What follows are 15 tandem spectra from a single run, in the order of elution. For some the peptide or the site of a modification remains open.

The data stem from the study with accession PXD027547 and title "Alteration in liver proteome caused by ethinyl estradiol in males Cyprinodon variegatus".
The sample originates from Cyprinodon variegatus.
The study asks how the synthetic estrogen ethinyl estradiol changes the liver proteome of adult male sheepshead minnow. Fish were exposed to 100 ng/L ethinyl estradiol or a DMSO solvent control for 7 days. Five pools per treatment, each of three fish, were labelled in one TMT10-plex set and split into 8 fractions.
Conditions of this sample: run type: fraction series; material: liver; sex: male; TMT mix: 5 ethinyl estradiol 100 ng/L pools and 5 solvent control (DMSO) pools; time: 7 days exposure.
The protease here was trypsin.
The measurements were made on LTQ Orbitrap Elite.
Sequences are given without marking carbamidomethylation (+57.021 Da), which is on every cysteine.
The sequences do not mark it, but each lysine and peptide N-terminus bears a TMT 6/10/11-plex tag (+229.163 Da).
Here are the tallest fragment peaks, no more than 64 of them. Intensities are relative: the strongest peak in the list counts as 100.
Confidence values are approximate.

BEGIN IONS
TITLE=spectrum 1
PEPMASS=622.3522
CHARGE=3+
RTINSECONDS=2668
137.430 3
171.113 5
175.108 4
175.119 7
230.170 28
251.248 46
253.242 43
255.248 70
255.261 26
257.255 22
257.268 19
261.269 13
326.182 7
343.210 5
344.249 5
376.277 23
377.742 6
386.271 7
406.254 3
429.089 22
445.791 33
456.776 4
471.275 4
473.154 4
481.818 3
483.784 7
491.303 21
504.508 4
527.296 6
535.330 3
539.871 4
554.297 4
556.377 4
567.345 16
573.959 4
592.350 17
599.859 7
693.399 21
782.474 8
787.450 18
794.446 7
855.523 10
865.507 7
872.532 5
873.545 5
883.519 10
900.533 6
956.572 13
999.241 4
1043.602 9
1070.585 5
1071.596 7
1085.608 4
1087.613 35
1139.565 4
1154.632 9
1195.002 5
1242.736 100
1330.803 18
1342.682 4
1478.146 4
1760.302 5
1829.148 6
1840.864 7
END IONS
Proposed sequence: RPTPTTTSTTTDK
Confidence in the match: high
Other possibilities: n/a
Modifications: only the fixed ones; Explained intensity: 26%; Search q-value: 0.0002
Fragment assignments: tag ion at 230.170; y1 at 376.277; b1 at 386.271; b7-H2O++ at 483.784; y2 at 491.303; b8-H2O++ at 527.296; a3 at 556.377; b3-NH3 at 567.345; y3 at 592.350; y4 at 693.399; b5 at 782.474; y5 at 794.446; a6 at 855.523; b6-H2O at 865.507; b6 at 883.519; a8 at 1043.602; b8 at 1071.596; b9-H2O at 1154.632

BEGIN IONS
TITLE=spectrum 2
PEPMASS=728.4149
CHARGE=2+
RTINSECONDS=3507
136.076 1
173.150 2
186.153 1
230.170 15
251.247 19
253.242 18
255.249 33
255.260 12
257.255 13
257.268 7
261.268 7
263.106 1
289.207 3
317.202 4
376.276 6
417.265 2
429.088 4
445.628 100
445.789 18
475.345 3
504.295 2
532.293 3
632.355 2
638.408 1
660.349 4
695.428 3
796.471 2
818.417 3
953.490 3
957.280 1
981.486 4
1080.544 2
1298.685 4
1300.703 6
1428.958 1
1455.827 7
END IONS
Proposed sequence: SQSQTGYVK
Confidence in the match: fairly high
Other possibilities: n/a
Modifications: only the fixed ones; Explained intensity: 22%; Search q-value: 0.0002; Taxon: Cyprinodon variegatus
Fragment assignments: immonium Y at 136.076; tag ion at 230.170; a1 at 289.207; b1 at 317.202; y1 at 376.276; a2 at 417.265; y2 at 475.345; a3 at 504.295; b3 at 532.293; a4 at 632.355; y3 at 638.408; b4 at 660.349; y4 at 695.428; y5 at 796.471; b6 at 818.417; a7 at 953.490; b7 at 981.486; b8 at 1080.544; parent at 1455.827

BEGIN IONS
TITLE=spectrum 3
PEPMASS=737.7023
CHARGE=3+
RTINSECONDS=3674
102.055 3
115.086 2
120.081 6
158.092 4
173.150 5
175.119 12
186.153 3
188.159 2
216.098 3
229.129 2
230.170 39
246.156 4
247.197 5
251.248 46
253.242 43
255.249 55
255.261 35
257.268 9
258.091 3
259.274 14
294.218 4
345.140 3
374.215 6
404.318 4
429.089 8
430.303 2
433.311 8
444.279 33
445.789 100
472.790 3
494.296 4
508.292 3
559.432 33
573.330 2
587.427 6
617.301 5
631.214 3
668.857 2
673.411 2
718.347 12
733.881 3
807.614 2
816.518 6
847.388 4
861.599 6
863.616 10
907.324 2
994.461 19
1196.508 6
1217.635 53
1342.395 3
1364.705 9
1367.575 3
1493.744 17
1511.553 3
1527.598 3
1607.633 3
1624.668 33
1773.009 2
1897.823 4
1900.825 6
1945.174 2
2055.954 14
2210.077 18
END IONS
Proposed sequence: KPCGNSDFETNEQAR
Confidence in the match: high
Other possibilities: n/a
Modifications: only the fixed ones; Explained intensity: 39%; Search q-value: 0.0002; Taxon: Cyprinodon variegatus
Fragment assignments: immonium E at 102.055; immonium F at 120.081; y1-NH3 at 158.092; y1 at 175.119; y2-NH3 at 229.129; tag ion at 230.170; y2 at 246.156; b1++ at 294.218; internal ETN at 345.140; y3 at 374.215; b5++ at 508.292; a1 at 559.432; b1 at 587.427; y5 at 617.301; internal PCGNSD at 631.214; y6 at 718.347; a3 at 816.518; y7 at 847.388; y8 at 994.461; y10 at 1196.508; b7 at 1217.635; b8 at 1364.705; y12 at 1367.575; b9 at 1493.744; y14-NH3 at 1607.633; y14 at 1624.668

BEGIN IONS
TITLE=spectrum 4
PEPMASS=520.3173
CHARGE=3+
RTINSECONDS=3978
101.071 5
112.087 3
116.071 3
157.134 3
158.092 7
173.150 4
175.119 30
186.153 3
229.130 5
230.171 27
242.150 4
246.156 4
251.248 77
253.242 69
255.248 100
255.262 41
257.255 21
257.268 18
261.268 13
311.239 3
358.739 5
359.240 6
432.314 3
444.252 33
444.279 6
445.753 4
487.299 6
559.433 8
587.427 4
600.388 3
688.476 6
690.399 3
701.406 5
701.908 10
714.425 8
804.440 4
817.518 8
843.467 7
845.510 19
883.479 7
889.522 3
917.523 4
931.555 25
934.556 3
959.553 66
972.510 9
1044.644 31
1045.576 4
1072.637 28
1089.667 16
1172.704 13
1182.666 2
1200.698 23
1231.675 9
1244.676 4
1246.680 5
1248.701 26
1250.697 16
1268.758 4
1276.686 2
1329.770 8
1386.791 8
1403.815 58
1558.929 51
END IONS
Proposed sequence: KEENLQLAR
Confidence in the match: high
Other possibilities: n/a
Modifications: only the fixed ones; Explained intensity: 40%; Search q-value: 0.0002; Taxon: Cyprinodon variegatus
Fragment assignments: immonium Q at 101.071; immonium R-NH3 at 112.087; y1-NH3 at 158.092; y1 at 175.119; y2-NH3 at 229.130; tag ion at 230.171; y2 at 246.156; b2++ at 358.739; y3 at 359.240; y4 at 487.299; a1 at 559.433; b1 at 587.427; y5 at 600.388; a2 at 688.476; y6 at 714.425; a3 at 817.518; y7 at 843.467; b3 at 845.510; a4 at 931.555; b4 at 959.553; y8 at 972.510; a5 at 1044.644; b5 at 1072.637; a6 at 1172.704; b6 at 1200.698; parent at 1558.929

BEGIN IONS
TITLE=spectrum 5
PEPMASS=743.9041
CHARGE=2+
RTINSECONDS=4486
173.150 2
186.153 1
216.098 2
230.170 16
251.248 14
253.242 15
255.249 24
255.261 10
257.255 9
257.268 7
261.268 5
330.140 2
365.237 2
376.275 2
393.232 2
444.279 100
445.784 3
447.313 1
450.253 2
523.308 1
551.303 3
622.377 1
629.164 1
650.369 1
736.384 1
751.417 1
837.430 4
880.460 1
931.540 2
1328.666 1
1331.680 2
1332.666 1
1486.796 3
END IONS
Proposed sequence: YGTVTECAK
Confidence in the match: fairly high
Other possibilities: n/a
Modifications: only the fixed ones; Explained intensity: 17%; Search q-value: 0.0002; Taxon: Cyprinodon variegatus
Fragment assignments: tag ion at 230.170; a1 at 365.237; y1 at 376.275; b1 at 393.232; y2 at 447.313; b2 at 450.253; a3 at 523.308; b3 at 551.303; a4 at 622.377; b4 at 650.369; y4 at 736.384; b5 at 751.417; y5 at 837.430; b6 at 880.460; parent at 1486.796

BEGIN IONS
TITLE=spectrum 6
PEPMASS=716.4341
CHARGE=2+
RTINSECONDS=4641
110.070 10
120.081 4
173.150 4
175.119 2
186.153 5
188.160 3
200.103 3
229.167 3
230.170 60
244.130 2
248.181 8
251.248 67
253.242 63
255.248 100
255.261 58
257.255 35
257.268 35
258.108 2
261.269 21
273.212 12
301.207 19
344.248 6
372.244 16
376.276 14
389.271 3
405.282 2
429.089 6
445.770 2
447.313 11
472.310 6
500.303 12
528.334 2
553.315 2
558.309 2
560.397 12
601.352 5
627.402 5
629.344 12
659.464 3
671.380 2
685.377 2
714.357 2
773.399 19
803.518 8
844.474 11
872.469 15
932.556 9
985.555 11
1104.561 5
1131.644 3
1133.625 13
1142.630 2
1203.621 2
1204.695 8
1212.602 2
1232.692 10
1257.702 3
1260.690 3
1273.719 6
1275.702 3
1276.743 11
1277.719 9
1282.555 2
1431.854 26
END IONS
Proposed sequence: AAQESGVLAK
Confidence in the match: high
Other possibilities: n/a
Modifications: only the fixed ones; Explained intensity: 35%; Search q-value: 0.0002; Taxon: Cyprinodon variegatus
Fragment assignments: tag ion at 230.170; internal SGV at 244.130; a1 at 273.212; b1 at 301.207; a2 at 344.248; b2 at 372.244; y1 at 376.276; y2 at 447.313; a3 at 472.310; b3 at 500.303; y3 at 560.397; a4 at 601.352; b4 at 629.344; y4 at 659.464; b6 at 773.399; y6 at 803.518; a7 at 844.474; b7 at 872.469; y7 at 932.556; b8 at 985.555; parent at 1431.854

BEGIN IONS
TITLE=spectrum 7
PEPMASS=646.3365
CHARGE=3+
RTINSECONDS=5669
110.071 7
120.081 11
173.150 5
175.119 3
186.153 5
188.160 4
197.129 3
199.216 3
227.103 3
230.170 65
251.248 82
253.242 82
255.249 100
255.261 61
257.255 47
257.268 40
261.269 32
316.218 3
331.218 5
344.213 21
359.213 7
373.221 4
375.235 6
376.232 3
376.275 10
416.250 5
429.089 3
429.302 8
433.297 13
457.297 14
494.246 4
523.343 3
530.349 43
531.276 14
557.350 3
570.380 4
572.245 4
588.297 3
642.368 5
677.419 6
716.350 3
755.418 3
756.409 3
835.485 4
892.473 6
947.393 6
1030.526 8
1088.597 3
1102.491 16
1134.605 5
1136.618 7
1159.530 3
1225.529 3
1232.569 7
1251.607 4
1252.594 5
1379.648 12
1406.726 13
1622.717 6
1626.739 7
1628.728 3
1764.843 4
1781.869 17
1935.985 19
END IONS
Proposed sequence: WDGQRDDGTFPGK
Confidence in the match: high
Other possibilities: n/a
Modifications: only the fixed ones; Explained intensity: 22%; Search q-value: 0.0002; Taxon: Cyprinodon variegatus
Fragment assignments: immonium F at 120.081; tag ion at 230.170; y1 at 376.275; b1 at 416.250; y2 at 433.297; b6++ at 494.246; y3 at 530.349; b2 at 531.276; b3 at 588.297; y4 at 677.419; b4 at 716.350; y6 at 835.485; b8 at 1159.530; y11 at 1406.726

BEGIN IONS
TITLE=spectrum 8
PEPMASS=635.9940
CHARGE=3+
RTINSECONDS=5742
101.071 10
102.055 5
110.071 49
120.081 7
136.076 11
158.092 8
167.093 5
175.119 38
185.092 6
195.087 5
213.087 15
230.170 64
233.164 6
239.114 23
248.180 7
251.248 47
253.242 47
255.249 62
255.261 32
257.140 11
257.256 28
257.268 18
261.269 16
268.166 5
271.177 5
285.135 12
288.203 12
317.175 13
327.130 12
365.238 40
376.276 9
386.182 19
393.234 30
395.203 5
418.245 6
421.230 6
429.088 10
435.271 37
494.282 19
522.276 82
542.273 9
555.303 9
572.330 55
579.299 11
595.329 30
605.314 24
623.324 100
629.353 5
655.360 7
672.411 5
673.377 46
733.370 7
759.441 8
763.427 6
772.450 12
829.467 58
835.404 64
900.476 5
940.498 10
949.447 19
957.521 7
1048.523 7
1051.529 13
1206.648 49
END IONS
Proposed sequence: YETPDNQGVTHFLR
Confidence in the match: high
Other possibilities: n/a
Modifications: only the fixed ones; Explained intensity: 68%; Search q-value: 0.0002; Taxon: Cyprinodon variegatus
Fragment assignments: immonium Q at 101.071; immonium E at 102.055; immonium H at 110.071; immonium F at 120.081; immonium Y at 136.076; y1-NH3 at 158.092; y1 at 175.119; internal PD-CO at 185.092; internal PD at 213.087; tag ion at 230.170; internal TH at 239.114; internal HF-CO at 257.140; y2-NH3 at 271.177; internal HF at 285.135; y2 at 288.203; internal PDN at 327.130; a1 at 365.238; internal THF at 386.182; b1 at 393.234; internal GVTH at 395.203; y3-NH3 at 418.245; y3 at 435.271; a2 at 494.282; b2 at 522.276; y4-NH3 at 555.303; y4 at 572.330; a3 at 595.329; b3-H2O at 605.314; b3 at 623.324; y5 at 673.377; y6 at 772.450; y7 at 829.467; b5 at 835.404; y8-NH3 at 940.498; b6 at 949.447; y8 at 957.521

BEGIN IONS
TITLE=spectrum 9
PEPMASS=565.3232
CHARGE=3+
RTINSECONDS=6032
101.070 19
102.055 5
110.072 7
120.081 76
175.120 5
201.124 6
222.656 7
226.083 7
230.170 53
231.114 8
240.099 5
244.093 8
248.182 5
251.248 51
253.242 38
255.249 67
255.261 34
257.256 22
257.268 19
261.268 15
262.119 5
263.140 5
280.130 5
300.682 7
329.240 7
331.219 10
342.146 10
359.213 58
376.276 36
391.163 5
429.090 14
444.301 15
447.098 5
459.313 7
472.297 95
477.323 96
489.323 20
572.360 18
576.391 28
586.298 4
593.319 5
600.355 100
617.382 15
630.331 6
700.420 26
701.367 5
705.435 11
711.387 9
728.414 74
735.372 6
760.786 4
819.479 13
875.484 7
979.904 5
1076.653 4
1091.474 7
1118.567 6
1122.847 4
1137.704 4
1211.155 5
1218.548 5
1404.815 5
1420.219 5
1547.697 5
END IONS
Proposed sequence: EIQQFNEVTK
Confidence in the match: high
Other possibilities: n/a
Modifications: only the fixed ones; Explained intensity: 64%; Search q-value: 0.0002; Taxon: Cyprinodon variegatus
Fragment assignments: immonium Q at 101.070; immonium E at 102.055; immonium F at 120.081; internal VT at 201.124; internal NE-H2O at 226.083; tag ion at 230.170; internal NE at 244.093; internal FN at 262.119; a1 at 331.219; b1 at 359.213; y1 at 376.276; internal FNE at 391.163; a2 at 444.301; y2-H2O at 459.313; b2 at 472.297; y2 at 477.323; a3 at 572.360; y3 at 576.391; b3 at 600.355; a4 at 700.420; y4 at 705.435; b4-NH3 at 711.387; b4 at 728.414; y5 at 819.479; b5 at 875.484; b7 at 1118.567

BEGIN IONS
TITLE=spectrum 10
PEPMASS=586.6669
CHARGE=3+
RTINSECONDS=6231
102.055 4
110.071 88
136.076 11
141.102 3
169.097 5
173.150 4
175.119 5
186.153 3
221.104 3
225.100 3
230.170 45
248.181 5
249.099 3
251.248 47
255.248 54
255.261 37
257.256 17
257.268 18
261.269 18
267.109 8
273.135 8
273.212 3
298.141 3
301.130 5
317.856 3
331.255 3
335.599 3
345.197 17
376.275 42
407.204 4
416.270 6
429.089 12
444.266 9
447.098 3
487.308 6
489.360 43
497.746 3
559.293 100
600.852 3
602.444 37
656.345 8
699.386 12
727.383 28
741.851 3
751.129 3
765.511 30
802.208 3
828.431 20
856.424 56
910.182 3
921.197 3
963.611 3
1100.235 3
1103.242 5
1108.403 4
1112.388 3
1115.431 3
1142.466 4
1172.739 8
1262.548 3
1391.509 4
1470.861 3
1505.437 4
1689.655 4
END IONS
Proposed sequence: DVDPAEHYILK
Confidence in the match: high
Other possibilities: n/a
Modifications: only the fixed ones; Explained intensity: 65%; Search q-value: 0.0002
Fragment assignments: immonium E at 102.055; immonium H at 110.071; immonium Y at 136.076; internal PA-CO at 141.102; internal PA at 169.097; tag ion at 230.170; internal EH-H2O at 249.099; internal EH at 267.109; internal HY-CO at 273.135; internal PAE at 298.141; internal HY at 301.130; b1 at 345.197; y1 at 376.275; a2 at 416.270; b2 at 444.266; y2 at 489.360; b3 at 559.293; y3 at 602.444; b4 at 656.345; a5 at 699.386; b5 at 727.383; y4 at 765.511; a6 at 828.431; b6 at 856.424

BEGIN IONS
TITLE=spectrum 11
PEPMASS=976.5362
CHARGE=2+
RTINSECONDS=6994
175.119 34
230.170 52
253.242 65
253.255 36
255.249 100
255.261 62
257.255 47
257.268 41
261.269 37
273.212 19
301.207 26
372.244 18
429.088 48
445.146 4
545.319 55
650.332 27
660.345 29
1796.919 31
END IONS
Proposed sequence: AAYDAVKDDAWLR
Confidence in the match: high
Other possibilities: n/a
Modifications: only the fixed ones; Explained intensity: 36%; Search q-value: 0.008
Fragment assignments: y1 at 175.119; tag ion at 230.170; a1 at 273.212; b1 at 301.207; b2 at 372.244; y4 at 545.319; b4 at 650.332; y5 at 660.345

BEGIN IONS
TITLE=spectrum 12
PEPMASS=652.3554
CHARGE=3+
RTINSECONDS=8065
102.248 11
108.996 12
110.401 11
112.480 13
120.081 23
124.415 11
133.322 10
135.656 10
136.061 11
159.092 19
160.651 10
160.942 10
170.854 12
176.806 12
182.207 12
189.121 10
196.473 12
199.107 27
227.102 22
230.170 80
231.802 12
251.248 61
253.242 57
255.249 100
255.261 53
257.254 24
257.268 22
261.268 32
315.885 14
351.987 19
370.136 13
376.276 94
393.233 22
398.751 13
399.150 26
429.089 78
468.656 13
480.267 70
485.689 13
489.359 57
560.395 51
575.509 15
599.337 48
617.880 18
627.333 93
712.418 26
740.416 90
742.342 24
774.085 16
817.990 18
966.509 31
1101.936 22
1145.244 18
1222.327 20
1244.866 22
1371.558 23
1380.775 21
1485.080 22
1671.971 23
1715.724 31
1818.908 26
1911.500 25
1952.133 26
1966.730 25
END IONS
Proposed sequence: YSFLPEGDEQALK
Confidence in the match: high
Other possibilities: n/a
Modifications: only the fixed ones; Explained intensity: 38%; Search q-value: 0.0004; Taxon: Cyprinodon variegatus
Fragment assignments: immonium F at 120.081; tag ion at 230.170; y1 at 376.276; b1 at 393.233; internal PEGD at 399.150; b2 at 480.267; y2 at 489.359; y3 at 560.395; a3 at 599.337; b3 at 627.333; a4 at 712.418; b4 at 740.416; b6 at 966.509

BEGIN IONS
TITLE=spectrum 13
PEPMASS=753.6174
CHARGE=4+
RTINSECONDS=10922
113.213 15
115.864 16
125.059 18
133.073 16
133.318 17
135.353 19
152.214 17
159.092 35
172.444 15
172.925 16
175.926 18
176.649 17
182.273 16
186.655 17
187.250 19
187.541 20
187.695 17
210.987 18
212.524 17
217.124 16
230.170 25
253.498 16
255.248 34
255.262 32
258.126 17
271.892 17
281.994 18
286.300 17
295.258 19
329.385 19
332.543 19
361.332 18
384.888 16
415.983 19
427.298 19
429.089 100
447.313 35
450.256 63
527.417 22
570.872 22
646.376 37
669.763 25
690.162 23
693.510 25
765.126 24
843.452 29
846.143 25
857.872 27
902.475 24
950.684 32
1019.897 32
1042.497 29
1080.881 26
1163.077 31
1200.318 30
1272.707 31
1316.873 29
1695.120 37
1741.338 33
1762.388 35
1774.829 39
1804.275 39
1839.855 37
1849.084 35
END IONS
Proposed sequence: GYPVQSIEDPFDQDDWEQWAK
Confidence in the match: low
Other possibilities: n/a
Fragment assignments: immonium W at 159.092; tag ion at 230.170; y2 at 447.313; b2 at 450.256; b4 at 646.376; b6-H2O at 843.452

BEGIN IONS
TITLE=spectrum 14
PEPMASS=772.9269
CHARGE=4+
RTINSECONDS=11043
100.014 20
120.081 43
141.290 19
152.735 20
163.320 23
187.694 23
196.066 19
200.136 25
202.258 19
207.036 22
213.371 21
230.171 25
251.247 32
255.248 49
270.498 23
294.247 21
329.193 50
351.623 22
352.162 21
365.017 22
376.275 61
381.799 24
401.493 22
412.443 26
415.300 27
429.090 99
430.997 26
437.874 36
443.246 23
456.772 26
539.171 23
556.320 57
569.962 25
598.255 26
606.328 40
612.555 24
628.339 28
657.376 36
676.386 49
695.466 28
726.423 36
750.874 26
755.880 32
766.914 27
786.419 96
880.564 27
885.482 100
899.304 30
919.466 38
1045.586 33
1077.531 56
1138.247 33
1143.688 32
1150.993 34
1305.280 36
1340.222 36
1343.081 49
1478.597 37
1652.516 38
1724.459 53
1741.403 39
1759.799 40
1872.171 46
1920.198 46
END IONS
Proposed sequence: EAAGVEVVLLNTPAGDLQAGDLGLGAVPGR
Confidence in the match: low
Other possibilities: n/a
Fragment assignments: tag ion at 230.171; y3 at 329.193; y6 at 556.320; b5 at 657.376; y8 at 726.423; b6 at 786.419; b7 at 885.482

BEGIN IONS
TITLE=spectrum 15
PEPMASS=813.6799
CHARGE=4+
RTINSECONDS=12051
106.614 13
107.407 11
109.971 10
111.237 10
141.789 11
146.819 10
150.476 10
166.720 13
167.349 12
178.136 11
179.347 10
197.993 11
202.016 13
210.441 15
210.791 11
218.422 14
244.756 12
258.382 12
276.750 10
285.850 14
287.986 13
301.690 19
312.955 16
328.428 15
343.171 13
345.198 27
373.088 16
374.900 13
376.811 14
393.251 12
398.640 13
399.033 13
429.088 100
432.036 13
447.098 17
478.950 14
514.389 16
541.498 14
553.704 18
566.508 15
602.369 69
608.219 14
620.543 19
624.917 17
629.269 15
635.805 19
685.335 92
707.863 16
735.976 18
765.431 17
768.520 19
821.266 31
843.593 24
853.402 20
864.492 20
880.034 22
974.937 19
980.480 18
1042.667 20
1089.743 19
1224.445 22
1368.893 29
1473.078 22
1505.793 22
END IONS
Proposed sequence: DPQDPIMNEEIFGPVLTVYVYPEK
Confidence in the match: low
Other possibilities: n/a
Fragment assignments: y3++ at 301.690; b1 at 345.198; y3 at 602.369; b4 at 685.335; y4 at 765.431; y5 at 864.492